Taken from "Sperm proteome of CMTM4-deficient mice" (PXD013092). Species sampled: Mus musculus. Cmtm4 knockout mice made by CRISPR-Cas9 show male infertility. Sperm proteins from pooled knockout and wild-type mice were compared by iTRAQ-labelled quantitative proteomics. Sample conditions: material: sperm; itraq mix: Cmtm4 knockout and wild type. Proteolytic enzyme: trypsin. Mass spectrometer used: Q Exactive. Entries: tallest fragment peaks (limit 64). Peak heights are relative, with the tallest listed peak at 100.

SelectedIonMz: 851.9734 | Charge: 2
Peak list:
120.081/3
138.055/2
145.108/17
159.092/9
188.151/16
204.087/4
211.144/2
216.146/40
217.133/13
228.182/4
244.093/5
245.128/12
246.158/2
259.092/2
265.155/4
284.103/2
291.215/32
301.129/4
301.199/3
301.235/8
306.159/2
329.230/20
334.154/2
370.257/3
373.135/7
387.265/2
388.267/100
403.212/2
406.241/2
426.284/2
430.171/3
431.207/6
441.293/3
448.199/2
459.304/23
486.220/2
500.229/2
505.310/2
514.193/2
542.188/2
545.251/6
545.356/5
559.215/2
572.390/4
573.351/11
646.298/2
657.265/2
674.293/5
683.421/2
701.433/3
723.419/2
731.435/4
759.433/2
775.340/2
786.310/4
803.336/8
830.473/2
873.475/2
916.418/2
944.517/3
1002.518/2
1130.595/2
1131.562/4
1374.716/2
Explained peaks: {"291.215": "y1", "388.267": "y2", "459.304": "y3", "572.390": "y4", "701.433": "y5", "830.473": "y6", "944.517": "y7", "1130.595": "y8", "1374.716": "y10", "216.146": "b1", "329.230": "b2", "426.284": "b3", "573.351": "b4", "759.433": "b5", "873.475": "b6", "1002.518": "b7", "1131.562": "b8", "370.257": "y2-H2O", "441.293": "y3-H2O", "683.421": "y5-H2O", "188.151": "a1", "301.235": "a2", "545.356": "a4", "731.435": "a5", "211.144": "int. LP", "217.133": "int. PF-CO", "244.093": "int. NE", "245.128": "int. PF", "259.092": "int. EE", "301.129": "int. WN", "306.159": "int. FW-CO", "334.154": "int. FW", "373.135": "int. NEE", "430.171": "int. WNE", "431.207": "int. PFW", "448.199": "int. FWN", "486.220": "int. NEEI", "545.251": "int. PFWN", "559.215": "int. WNEE", "674.293": "int. PFWNE", "803.336": "int. PFWNEE", "120.081": "Imm-F", "159.092": "Imm-W", "145.108": "whole tag"}
Proposed peptide: [iTRAQ4plex]-ALPFWNEEIAPK[iTRAQ4plex]
Estimated confidence: 0.99
Modifications: an iTRAQ 4-plex tag on the N-terminus and an iTRAQ 4-plex tag on K12
Molecular formula: C76[13C]6H123N17[15N]2O20
Explained intensity: 90%
Cleavages seen: 11 of 11
Source protein: Phosphoglycerate mutase 2 (Pgam2, O70250)
Organism: Mus musculus
Precursor neutral mass: 1701.932 Da
Residues the ladder does not order: none